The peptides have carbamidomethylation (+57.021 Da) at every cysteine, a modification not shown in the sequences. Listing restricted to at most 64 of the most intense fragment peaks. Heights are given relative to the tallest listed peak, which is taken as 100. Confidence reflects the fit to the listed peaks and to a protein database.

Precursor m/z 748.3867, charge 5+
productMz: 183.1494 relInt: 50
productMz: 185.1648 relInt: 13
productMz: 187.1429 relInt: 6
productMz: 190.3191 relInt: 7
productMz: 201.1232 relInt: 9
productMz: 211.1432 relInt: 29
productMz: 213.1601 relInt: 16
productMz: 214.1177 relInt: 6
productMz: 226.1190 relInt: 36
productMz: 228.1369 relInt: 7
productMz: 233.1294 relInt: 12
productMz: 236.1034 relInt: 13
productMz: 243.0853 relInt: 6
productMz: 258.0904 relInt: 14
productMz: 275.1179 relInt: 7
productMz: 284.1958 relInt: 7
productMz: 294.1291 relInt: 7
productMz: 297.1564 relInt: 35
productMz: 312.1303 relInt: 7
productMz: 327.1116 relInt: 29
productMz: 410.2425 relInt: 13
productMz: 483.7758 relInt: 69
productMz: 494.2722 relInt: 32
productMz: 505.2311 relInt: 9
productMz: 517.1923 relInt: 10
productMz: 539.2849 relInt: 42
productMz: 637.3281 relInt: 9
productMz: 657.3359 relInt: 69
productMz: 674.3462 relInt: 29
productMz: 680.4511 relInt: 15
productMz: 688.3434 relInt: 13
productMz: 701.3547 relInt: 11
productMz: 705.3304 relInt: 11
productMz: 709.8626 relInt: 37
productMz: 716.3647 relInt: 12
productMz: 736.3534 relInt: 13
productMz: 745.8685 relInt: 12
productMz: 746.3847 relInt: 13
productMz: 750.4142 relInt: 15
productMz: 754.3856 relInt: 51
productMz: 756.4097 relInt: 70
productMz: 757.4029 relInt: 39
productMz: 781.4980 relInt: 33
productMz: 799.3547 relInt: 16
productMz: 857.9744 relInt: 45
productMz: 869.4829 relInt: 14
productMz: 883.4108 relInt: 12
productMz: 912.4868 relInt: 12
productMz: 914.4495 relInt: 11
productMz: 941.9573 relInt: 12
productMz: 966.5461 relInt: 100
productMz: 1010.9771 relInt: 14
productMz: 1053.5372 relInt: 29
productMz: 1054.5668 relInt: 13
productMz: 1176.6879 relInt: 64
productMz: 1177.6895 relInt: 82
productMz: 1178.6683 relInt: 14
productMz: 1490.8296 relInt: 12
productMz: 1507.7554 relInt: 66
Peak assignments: 494.2722 is y4, 657.3359 is y5 +Y, 756.4097 is y6 +V, 869.4829 is y7 +I, 966.5461 is y8 +P, 483.7758 is y8^2, 1176.6879 is y10 +PL, 857.9744 is y15^2, 213.1601 is b2 +VL, 284.1958 is b3 +A, 1053.5372 is b9, 1507.7554 is b15, 754.3856 is b15^2, 674.3462 is b13-H2O^2, 709.8626 is b14-H2O^2, 745.8685 is b15-NH3^2, 185.1648 is a2, 183.1494 is int(PL-CO), 211.1432 is int(PL), 226.1190 is int(PQ), 258.0904 is int(PC), 297.1564 is int(PQA), 410.2425 is int(PQAL), 517.1923 is int(PCCV), 539.2849 is int(IVYY), 1177.6895 is y10 13C
Proposed sequence: VLALYNQHNPGASAAPCCVPQALEPLPIVYYVGR [fairly high]
Mods: only the fixed ones
Error: +3.0 ppm
Backbone bonds with an ion: 11 of 33
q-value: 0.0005
Protein's organism: Homo sapiens

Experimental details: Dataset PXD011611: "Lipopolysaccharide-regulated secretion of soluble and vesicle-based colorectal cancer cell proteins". Origin (species): Homo sapiens. Conditions of this sample: health: colorectal cancer. Protein digestion was performed with trypsin. MS/MS on Q Exactive, fragmentation by HCD.